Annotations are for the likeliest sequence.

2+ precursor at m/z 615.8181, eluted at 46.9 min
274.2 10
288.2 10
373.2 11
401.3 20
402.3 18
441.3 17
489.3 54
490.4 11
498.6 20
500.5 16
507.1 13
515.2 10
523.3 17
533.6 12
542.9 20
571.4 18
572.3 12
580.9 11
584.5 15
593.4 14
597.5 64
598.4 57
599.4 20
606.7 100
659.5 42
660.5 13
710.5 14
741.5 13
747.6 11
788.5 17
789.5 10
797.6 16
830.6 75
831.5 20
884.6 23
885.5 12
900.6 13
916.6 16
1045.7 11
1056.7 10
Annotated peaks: 441.3 (y3 +EHR); 597.5 (y5 +GV); 710.5 (y6 +L); 797.6 (y7 +S); 884.6 (y8 +S); 507.1 (y9++ +Q); 1056.7 (b10); 606.7 (precursor-H2O++); 885.5 (y8 isotope)
Peptide: AFQSSLGVEHR, 0.99
Modified residues: none | Mass error: +5.2 ppm | Share of listed intensity explained: 30% | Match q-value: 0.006 | Observed mass: 1229.622 Da | Order not fixed by the main ion series: A1-F2, G7-V8, E9-H10

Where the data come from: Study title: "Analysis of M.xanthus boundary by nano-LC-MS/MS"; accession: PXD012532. The specimen is from Myxococcus xanthus DK 1622. Colony cells at interaction zone scraped from CTT agar, sonicated in PBS, reduced/alkylated, filter desalted, trypsin in-solution digest, ZipTip C18; nano-LC C18 (Reprosil) 120 min gradient, LTQ Orbitrap Velos Pro, DDA top10 CID. Recorded for this sample: strain: DK1622; material: colony cells from interaction zone; medium: CTT agar (1.5%); pairing: wild type with wild type (non-boundary); genotype: wild type. The proteins were cleaved with trypsin. Instrument: LTQ Orbitrap Velos; fragmentation: CID. Fragment masses are of low resolution, good to about 0.5 m/z.